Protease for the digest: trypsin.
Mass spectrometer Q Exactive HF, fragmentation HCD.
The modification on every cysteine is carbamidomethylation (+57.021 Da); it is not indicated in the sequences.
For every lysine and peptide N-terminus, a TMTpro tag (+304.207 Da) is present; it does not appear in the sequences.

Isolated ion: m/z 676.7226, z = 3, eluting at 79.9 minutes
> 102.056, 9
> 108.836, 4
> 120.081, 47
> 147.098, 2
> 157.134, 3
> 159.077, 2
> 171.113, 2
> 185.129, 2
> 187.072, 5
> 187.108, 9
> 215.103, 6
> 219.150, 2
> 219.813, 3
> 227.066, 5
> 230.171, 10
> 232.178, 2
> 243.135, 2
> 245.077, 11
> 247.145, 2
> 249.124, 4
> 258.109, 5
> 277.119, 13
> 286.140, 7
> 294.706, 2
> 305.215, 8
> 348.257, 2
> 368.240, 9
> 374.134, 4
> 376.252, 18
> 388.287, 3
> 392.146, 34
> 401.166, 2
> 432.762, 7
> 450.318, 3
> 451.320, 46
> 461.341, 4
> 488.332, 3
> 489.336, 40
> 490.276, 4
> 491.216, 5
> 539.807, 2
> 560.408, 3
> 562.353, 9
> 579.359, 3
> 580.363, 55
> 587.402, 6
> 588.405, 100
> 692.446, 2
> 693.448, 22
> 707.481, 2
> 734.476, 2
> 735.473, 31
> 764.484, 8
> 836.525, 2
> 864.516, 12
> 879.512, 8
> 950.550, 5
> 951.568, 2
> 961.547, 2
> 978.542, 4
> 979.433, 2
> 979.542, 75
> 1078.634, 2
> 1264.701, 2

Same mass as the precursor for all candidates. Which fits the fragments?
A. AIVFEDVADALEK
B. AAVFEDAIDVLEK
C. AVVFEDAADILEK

AIVFEDVADALEK, candidate A. Per candidate, the matched b and y ions number 12 for A, 4 for B and 4 for C.

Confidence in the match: almost certain
Annotated peaks:
mz,ion
102.06,Imm-E
120.08,Imm-F
157.13,int(AL-28)
159.08,int(AD-28)
171.11,int(VA)
185.13,int(AL)
187.07,int(AD)
187.11,int(DV-28)
215.10,int(DV)
219.15,int(VF-28)
227.07,int(ED-18)
243.14,int(LE)
245.08,int(ED)
247.15,int(VF)
249.12,int(FE-28)
258.11,int(ADA)
277.12,int(FE)
286.14,int(DVA)
305.22,whole tag
348.26,a1
374.13,int(FED-18)
376.25,b1
392.15,int(FED)
401.17,int(DVAD)
451.32,y1
461.34,a2
489.34,b2
491.22,int(VFED)
560.41,a3
562.35,y2-18
580.36,y2
588.41,b3
693.45,y3
707.48,a4
735.47,b4
764.48,y4
836.53,a5
864.52,b5
879.51,y5
950.55,y6
979.54,b6